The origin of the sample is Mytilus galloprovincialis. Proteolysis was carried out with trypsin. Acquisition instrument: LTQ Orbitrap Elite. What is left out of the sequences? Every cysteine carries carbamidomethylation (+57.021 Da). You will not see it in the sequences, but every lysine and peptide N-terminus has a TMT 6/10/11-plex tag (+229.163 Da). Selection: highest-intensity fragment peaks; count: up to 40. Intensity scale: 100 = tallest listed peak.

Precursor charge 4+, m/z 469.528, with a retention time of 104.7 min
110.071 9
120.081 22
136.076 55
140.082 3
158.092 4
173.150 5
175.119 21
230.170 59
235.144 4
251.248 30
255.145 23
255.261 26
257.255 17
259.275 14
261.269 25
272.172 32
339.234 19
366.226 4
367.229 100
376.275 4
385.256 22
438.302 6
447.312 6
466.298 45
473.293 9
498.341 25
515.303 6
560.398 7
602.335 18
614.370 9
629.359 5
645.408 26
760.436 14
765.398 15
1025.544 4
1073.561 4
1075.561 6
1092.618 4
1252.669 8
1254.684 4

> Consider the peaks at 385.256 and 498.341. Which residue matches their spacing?
The spacing comes out at 113.085. That corresponds to leucine or isoleucine (L/I), residue mass 113.084.

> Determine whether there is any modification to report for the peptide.
No modification to report.

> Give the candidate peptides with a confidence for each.
  HVYEKDFLLPR: almost certain

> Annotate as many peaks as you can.
- 367.229: b1
- 230.170: whole tag
- 136.076: Imm-Y
- 466.298: b2
- 272.172: y2
- 645.408: y5
- 498.341: y4
- 255.145: y2-NH3
- 120.081: Imm-F
- 385.256: y3
- 175.119: y1
- 339.234: a1
- 602.335: int(EKD)
- 765.398: int(YEKD)
- 760.436: y6
- 473.293: int(KD)
- 110.071: Imm-H
- 438.302: a2
- 629.359: b3
- 158.092: y1-NH3

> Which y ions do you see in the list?
y1, y2, y3, y4, y5 and y6.

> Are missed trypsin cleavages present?
Yes, 1: after K5.